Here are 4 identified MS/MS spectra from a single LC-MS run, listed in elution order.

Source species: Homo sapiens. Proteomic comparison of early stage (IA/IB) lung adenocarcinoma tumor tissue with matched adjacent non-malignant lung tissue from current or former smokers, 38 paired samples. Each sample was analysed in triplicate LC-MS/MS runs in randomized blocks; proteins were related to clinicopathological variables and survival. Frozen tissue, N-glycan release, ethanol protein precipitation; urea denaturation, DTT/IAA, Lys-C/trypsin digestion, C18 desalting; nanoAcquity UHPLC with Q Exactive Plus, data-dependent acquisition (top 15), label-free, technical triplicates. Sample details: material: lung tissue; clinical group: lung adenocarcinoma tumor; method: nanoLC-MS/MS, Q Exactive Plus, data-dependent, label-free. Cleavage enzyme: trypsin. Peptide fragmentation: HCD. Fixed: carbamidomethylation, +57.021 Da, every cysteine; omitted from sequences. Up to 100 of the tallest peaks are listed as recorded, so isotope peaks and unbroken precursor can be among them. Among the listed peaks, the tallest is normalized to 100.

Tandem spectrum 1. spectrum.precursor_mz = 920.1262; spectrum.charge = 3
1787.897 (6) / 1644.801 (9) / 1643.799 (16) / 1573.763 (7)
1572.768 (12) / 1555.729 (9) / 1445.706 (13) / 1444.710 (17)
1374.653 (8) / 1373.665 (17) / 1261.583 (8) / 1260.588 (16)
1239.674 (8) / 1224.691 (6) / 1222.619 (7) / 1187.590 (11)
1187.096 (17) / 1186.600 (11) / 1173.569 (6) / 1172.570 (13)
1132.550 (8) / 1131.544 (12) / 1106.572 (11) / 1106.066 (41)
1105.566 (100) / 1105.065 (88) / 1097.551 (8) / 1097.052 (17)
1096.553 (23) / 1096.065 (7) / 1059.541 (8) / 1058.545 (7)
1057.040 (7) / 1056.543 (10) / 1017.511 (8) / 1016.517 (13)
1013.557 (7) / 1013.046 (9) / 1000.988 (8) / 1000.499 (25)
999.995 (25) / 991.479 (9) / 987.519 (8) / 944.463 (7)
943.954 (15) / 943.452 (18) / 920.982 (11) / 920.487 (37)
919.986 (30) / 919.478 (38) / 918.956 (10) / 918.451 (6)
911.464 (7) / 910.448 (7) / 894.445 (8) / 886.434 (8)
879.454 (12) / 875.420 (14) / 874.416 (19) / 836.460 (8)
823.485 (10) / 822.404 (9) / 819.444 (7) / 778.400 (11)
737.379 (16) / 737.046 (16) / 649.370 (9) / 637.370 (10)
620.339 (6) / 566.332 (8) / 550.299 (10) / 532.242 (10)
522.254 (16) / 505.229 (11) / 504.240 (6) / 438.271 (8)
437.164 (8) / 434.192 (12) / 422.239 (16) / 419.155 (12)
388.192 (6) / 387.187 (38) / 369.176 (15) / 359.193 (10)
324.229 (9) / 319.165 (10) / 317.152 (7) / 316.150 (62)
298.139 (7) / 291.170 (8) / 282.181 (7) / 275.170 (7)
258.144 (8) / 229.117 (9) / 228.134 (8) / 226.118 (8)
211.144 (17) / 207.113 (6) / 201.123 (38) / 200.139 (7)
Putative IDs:
1. SLDAYPILNQAQALEN[+0.9840]HTEVQFQK 99%
Chemical formula: C122H188N32O41
Calculated monoisotopic mass: 2757.3610 Da
Backbone bonds with an ion: 21 of 23
Taxon: Homo sapiens
Residues the ladder does not order: S1-L2, Q23-K24
What each peak is:
* 200.139 = LN-CO internal
* 201.123 = b2
* 211.144 = PI internal
* 228.134 = LN internal
* 229.117 = LD internal
* 258.144 = y2-NH3
* 275.170 = y2
* 298.139 = b3-H2O
* 316.150 = b3
* 317.152 = b3 isotope
* 324.229 = PIL internal
* 359.193 = a4
* 369.176 = b4-H2O
* 387.187 = b4
* 388.192 = b4 isotope
* 422.239 = y3
* 438.271 = PILN internal
* 532.242 = b5-H2O
* 550.299 = y4
* 566.332 = PILNQ internal
* 637.370 = PILNQA internal
* 649.370 = y5
* 778.400 = y6
* 822.404 = y14 2+
* 879.454 = y7
* 886.434 = y15 2+
* 943.452 = y16 2+
* 943.954 = y16 2+ isotope
* 944.463 = y16 2+ 2nd isotope
* 987.519 = b9
* 991.479 = y17-NH3 2+
* 999.995 = y17 2+
* 1000.499 = y17 2+ isotope
* 1016.517 = y8
* 1017.511 = y8 isotope
* 1056.543 = y18 2+
* 1057.040 = y18 2+ isotope
* 1096.065 = y19-H2O 2+
* 1096.553 = y19-NH3 2+
* 1097.052 = y19-NH3 2+ isotope
* 1097.551 = y19-NH3 2+ 2nd isotope
* 1105.065 = y19 2+
* 1105.566 = y19 2+ isotope
* 1106.066 = y19 2+ 2nd isotope
* 1106.572 = y19 2+ 3rd isotope
* 1131.544 = y9
* 1132.550 = y9 isotope
* 1186.600 = b11
* 1260.588 = y10
* 1261.583 = y10 isotope
* 1373.665 = y11
* 1444.710 = y12
* 1445.706 = y12 isotope
* 1555.729 = y13-NH3
* 1572.768 = y13
* 1573.763 = y13 isotope
* 1643.799 = y14
* 1644.801 = y14 isotope

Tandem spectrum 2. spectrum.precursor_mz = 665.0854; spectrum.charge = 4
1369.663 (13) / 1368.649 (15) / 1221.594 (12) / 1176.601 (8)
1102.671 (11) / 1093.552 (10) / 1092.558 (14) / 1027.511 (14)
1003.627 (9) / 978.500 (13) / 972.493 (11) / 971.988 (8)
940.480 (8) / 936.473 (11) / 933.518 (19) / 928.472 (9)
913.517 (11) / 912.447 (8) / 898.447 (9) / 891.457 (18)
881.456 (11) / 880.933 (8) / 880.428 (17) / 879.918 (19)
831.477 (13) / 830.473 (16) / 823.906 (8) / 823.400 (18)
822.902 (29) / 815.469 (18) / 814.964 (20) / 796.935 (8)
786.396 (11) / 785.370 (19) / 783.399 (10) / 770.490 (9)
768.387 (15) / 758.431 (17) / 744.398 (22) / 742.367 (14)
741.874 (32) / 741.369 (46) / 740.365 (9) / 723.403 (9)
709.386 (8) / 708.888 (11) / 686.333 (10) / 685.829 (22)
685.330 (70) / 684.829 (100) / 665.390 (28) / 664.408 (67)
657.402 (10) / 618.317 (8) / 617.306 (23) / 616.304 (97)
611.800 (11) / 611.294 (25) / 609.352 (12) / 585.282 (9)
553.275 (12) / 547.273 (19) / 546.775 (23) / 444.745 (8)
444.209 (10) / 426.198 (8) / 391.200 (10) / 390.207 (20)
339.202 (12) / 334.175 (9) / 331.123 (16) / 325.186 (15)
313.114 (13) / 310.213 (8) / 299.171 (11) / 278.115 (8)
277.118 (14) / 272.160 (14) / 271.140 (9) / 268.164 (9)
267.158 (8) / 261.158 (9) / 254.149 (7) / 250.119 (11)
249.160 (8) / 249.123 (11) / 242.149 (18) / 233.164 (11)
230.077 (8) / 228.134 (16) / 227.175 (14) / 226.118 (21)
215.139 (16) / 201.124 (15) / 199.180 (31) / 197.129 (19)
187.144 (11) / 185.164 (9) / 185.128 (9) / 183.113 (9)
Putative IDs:
1. GGN[+0.9840]TLTGLALNYIFENSFKPEAGSR 99%
Chemical formula: C118H181N31O39
Calculated monoisotopic mass: 2656.3133 Da
Backbone bonds with an ion: 16 of 24
Taxon: Homo sapiens
Residues the ladder does not order: G1-N3, T6-L8, P20-E21, A22-R25
What each peak is:
* 185.128 = LA internal
* 187.144 = TL-CO internal
* 197.129 = TL-H2O internal
* 215.139 = TL internal
* 228.134 = LN internal
* 230.077 = b3
* 233.164 = IF-CO internal
* 242.149 = GLA internal
* 249.123 = FE-CO internal
* 250.119 = NY-CO internal
* 254.149 = LTG-H2O internal
* 261.158 = IF internal
* 272.160 = LTG internal
* 277.118 = FE internal
* 278.115 = NY internal
* 299.171 = ALN internal
* 313.114 = b4-H2O
* 331.123 = b4
* 390.207 = y4
* 426.198 = b5-H2O
* 444.209 = b5
* 546.775 = y10 2+
* 547.273 = y10 2+ isotope
* 611.294 = y11 2+
* 611.800 = y11 2+ isotope
* 616.304 = y6
* 617.306 = y6 isotope
* 684.829 = y12 2+
* 685.330 = y12 2+ isotope
* 685.829 = y12 2+ 2nd isotope
* 686.333 = y12 2+ 3rd isotope
* 741.369 = y13 2+
* 741.874 = y13 2+ isotope
* 744.398 = y7
* 768.387 = b9-H2O
* 786.396 = b9
* 822.902 = y14 2+
* 823.400 = y14 2+ isotope
* 823.906 = y14 2+ 2nd isotope
* 879.918 = y15 2+
* 881.456 = b10-H2O
* 891.457 = y8
* 936.473 = y16 2+
* 971.988 = y17 2+
* 972.493 = y17 2+ isotope
* 978.500 = y9
* 1092.558 = y10
* 1093.552 = y10 isotope
* 1176.601 = b12
* 1221.594 = y11
* 1368.649 = y12
* 1369.663 = y12 isotope

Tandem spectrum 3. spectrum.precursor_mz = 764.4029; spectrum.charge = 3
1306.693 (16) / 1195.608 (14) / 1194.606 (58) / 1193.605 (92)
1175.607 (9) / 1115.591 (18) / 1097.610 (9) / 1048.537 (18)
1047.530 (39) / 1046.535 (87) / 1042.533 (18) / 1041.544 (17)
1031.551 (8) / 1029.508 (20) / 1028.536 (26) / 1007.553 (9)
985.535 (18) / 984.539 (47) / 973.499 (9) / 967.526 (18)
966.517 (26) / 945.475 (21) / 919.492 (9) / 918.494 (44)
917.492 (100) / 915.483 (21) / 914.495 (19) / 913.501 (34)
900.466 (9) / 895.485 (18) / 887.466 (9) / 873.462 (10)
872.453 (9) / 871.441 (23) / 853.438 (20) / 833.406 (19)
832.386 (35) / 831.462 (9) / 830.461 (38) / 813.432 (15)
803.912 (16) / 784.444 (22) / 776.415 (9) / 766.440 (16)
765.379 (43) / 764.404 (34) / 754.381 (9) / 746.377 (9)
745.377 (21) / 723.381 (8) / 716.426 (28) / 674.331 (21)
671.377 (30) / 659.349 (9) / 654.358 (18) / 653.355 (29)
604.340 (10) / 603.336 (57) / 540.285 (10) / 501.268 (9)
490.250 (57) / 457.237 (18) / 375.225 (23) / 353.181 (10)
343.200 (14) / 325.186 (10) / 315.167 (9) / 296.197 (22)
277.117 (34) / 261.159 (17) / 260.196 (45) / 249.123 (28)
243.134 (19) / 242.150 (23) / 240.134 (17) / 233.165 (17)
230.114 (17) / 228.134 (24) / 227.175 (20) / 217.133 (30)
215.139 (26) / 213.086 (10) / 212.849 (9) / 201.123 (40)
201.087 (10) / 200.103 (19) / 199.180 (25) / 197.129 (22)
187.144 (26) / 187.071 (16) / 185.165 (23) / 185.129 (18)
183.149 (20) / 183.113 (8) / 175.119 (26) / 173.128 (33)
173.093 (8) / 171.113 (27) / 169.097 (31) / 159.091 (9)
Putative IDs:
1. ISLTQAGLEALFESNLLDDLK as its M+1 isotope 90%
Chemical formula: C102H168N24O35
Calculated monoisotopic mass: 2289.2104 Da
Backbone bonds with an ion: 14 of 20
Taxon: Homo sapiens
Residues the ladder does not order: I1-S2, L3-G7, L20-K21
What each peak is:
* 171.113 = GL internal
* 173.093 = EA-CO internal
* 173.128 = a2
* 183.113 = b2-H2O
* 185.129 = AL internal
* 187.144 = LT-CO internal
* 197.129 = LT-H2O internal
* 199.180 = LL-CO internal
* 200.103 = QA internal
* 201.087 = EA internal
* 201.123 = b2
* 215.139 = LT internal
* 227.175 = LL internal
* 228.134 = NL internal
* 230.114 = TQ internal
* 233.165 = LF-CO internal
* 242.150 = AGL internal
* 243.134 = LE internal
* 249.123 = FE-CO internal
* 260.196 = y2
* 261.159 = LF internal
* 277.117 = FE internal
* 296.197 = b3-H2O
* 315.167 = SNL internal
* 325.186 = LTQ-H2O internal
* 343.200 = LTQ internal
* 375.225 = y3
* 490.250 = y4
* 603.336 = y5
* 604.340 = y5 isotope
* 653.355 = b7-H2O
* 654.358 = b7-H2O isotope
* 671.377 = b7
* 716.426 = y6
* 745.377 = y13-NH3 2+
* 766.440 = b8-H2O
* 784.444 = b8
* 813.432 = y7-NH3
* 830.461 = y7
* 831.462 = y7 isotope
* 895.485 = b9-H2O
* 900.466 = y8-NH3
* 913.501 = b9
* 917.492 = y8
* 918.494 = y8 isotope
* 919.492 = y8 2nd isotope
* 966.517 = b10-H2O
* 967.526 = b10-H2O isotope
* 984.539 = b10
* 985.535 = b10 isotope
* 1028.536 = y9-H2O
* 1029.508 = y9-NH3
* 1046.535 = y9
* 1047.530 = y9 isotope
* 1048.537 = y9 2nd isotope
* 1097.610 = b11
* 1175.607 = y10-H2O
* 1193.605 = y10
* 1194.606 = y10 isotope
* 1195.608 = y10 2nd isotope
* 1306.693 = y11

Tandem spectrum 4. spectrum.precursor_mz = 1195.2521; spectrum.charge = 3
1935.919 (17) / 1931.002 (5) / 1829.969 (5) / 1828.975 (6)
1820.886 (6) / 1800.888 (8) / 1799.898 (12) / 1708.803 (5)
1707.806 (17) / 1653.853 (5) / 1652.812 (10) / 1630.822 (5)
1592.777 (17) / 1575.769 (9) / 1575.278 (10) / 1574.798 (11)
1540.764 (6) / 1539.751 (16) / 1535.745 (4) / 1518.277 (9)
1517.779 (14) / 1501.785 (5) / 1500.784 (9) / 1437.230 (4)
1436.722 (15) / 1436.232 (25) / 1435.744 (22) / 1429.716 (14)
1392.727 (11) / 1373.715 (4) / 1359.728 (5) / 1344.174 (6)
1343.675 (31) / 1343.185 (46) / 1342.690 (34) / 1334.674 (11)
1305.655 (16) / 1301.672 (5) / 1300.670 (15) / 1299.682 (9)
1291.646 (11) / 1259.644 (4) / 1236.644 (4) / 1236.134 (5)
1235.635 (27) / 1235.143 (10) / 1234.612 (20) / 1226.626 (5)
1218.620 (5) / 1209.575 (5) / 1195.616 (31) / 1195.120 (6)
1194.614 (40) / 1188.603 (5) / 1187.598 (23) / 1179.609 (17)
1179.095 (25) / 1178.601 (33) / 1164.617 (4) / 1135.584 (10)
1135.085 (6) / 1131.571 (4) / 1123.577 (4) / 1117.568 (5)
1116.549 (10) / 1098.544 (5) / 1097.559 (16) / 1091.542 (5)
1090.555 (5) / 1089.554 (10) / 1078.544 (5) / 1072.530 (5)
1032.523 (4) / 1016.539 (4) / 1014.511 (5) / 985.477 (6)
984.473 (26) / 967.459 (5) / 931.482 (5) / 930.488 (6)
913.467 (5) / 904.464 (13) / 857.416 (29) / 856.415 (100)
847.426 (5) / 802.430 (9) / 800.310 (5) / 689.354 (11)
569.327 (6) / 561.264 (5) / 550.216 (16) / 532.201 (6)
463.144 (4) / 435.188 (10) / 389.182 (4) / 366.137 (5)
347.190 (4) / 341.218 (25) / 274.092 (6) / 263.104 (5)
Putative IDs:
1. YGVDDYSVSQISLEQVFLSFAHLQPPTAEEGR as its M+1 isotope 90%
Chemical formula: C161H240N40O53
Calculated monoisotopic mass: 3581.7314 Da
Backbone bonds with an ion: 17 of 31
Taxon: Homo sapiens
Residues the ladder does not order: Y1-D4, S9-Q10, E14-V16, F17-L18, S19-F20, P25-T27, A28-R32
What each peak is:
* 435.188 = b4
* 532.201 = b5-H2O
* 550.216 = b5
* 561.264 = y5
* 800.310 = b7
* 856.415 = y8
* 857.416 = y8 isotope
* 967.459 = y9-NH3
* 984.473 = y9
* 985.477 = y9 isotope
* 1078.544 = y19 2+
* 1097.559 = y10
* 1135.085 = y20 2+
* 1135.584 = y20 2+ isotope
* 1178.601 = y21 2+
* 1179.095 = y21 2+ isotope
* 1226.626 = y22-NH3 2+
* 1234.612 = y11
* 1235.143 = y22 2+
* 1235.635 = y22 2+ isotope
* 1236.134 = y22 2+ 2nd isotope
* 1236.644 = y22 2+ 3rd isotope
* 1305.655 = y12
* 1342.690 = y24 2+
* 1343.185 = y24 2+ isotope
* 1343.675 = y24 2+ 2nd isotope
* 1344.174 = y24 2+ 3rd isotope
* 1435.744 = y26 2+
* 1539.751 = y14
* 1540.764 = y14 isotope
* 1574.798 = y28 2+
* 1799.898 = y16
* 1800.888 = y16 isotope